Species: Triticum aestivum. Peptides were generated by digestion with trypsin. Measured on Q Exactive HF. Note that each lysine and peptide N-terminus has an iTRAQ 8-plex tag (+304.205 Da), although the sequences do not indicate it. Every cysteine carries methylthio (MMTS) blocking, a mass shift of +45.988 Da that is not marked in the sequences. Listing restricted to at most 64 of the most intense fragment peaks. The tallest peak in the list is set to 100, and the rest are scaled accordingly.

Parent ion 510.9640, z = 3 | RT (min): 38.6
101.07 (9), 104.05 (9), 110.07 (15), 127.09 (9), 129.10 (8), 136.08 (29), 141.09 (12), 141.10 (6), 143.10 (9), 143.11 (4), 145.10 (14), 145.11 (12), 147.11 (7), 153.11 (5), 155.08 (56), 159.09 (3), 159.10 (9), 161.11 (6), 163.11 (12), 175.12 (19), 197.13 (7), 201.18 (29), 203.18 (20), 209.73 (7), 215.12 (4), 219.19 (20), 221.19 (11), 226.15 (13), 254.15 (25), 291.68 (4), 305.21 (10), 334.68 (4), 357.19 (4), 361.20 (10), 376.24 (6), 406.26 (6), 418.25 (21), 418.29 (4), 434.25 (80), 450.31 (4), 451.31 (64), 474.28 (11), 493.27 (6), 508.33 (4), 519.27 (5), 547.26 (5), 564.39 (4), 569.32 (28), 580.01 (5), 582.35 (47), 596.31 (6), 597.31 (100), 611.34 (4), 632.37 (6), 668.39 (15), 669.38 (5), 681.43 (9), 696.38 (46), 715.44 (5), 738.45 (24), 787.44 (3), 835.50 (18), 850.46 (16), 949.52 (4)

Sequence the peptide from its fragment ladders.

Precursor m/z 510.9640, charge 3+, neutral mass 1529.870 Da.

The y ladder begins at 19.018 (water plus a proton) and is read from the C-terminus:
y1 451.31: +432.29 = K(+304.21)
y2 582.35: +131.04 = M
y3 681.43: +99.08 = V
y4 738.45: +57.02 = G
y5 835.50: +97.05 = P
From the last y ion to the intact peptide (MH+): 695.38 = a gap, left open

Series: b; read from: N-terminus; start: a proton (1.007):
b1 434.25: +433.24 = E with the terminal +304.21
b2 597.31: +163.06 = Y
b3 696.38: +99.07 = V
b5 850.46: +154.08 = maybe G + P; order not shown
b6 949.52: +99.06 = V
From the end of the b ladder to the whole peptide (MH+, less water): 563.35 = maybe K(+304.21) + M; order not shown

matched_peptide = EYVPGVMK; calculated_mass = 1529.874 Da.

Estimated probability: 99%
Peaks accounted for: immonium M 104.05; int. PG-28 127.09; immonium Y 136.08; int. PG 155.08; int. VP 197.13; int. VPG 254.15; y2(2+) 291.68; tag ion 305.21; a1 406.26; y5(2+) 418.25; b1 434.25; y1 451.31; a2 569.32; y2 582.35; b2 597.31; a3 668.39; y3 681.43; b3 696.38; y4 738.45; y5 835.50; b5 850.46; b6 949.52